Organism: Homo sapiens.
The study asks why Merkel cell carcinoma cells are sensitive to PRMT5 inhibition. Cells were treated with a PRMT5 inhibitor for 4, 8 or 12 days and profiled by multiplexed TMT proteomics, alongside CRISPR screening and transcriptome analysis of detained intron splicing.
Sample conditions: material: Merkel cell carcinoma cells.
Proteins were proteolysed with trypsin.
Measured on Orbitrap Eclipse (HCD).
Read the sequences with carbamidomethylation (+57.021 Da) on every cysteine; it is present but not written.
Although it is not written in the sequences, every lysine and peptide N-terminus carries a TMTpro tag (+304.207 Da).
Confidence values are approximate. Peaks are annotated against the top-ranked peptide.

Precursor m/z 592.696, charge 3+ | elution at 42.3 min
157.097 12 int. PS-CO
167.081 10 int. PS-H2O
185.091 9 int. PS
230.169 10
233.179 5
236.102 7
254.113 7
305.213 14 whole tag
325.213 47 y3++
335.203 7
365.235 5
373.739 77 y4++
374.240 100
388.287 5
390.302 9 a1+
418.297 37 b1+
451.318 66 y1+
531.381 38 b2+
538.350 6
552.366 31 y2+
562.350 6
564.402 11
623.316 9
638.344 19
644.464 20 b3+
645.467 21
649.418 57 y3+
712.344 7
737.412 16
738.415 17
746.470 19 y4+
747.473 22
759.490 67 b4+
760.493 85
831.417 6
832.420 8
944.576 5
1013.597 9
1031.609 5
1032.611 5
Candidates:
1. LLLDPSSPPTK - 99%
Modified residues: only the fixed ones
Chemical formula: C69[13C]14H140N14[15N]4O23
Monoisotopic mass: 1775.0690 Da
Protein match: Ragulator complex protein LAMTOR1 (LAMTOR1, Q6IAA8)
Organism: Homo sapiens
Neutral mass: 1775.066 Da
Residues the ladder does not order: P5-S7